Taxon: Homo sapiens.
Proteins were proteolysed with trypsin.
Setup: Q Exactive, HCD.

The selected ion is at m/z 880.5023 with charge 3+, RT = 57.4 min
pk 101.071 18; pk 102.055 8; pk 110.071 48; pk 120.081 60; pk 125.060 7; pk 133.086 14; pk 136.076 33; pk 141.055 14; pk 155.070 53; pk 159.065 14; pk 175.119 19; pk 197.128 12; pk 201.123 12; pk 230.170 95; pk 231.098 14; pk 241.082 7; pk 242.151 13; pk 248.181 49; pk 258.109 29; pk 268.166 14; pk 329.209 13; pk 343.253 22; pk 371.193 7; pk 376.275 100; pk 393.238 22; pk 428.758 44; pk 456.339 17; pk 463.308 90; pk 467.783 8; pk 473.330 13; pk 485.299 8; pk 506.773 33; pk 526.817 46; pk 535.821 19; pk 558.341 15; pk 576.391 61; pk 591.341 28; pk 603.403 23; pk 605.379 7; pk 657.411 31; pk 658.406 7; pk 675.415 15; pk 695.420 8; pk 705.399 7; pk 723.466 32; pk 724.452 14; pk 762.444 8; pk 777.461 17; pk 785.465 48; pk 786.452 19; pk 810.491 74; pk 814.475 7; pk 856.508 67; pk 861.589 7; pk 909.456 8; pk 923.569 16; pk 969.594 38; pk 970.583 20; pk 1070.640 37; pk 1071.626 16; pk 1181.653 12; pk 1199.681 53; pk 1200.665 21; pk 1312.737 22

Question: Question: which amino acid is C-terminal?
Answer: K (lysine).

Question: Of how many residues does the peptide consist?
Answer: Its length is 19 residues.

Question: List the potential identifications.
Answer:
- [TMT6plex]-LQSVQALTEIQEFISFISK[TMT6plex] [0.90]

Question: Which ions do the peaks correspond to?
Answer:
376.275 y1
230.170 cleaved tag
463.308 y2
810.491 y5
856.508 b6
576.391 y3
120.081 immonium F
1199.681 b9
785.465 b5
526.817 y7-H2O 2+
969.594 b7
1070.640 b8
723.466 y4
657.411 b4
258.109 internal QE
591.341 y8-H2O 2+
343.253 b1
535.821 y7 2+
101.071 immonium Q
923.569 y6
558.341 b3
231.098 internal TE
242.151 internal IQ
201.123 internal IS
102.055 immonium E
371.193 internal EIQ

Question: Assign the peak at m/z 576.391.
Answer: Peak m/z 576.391 -> y3: the last 3 residues (ISK), charge 1+.

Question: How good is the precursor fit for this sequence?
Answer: Calculation gives m/z 880.5069, hence an error of -5.2 ppm.

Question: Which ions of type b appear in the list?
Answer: b1, b3, b4, b5, b6, b7, b8 and b9.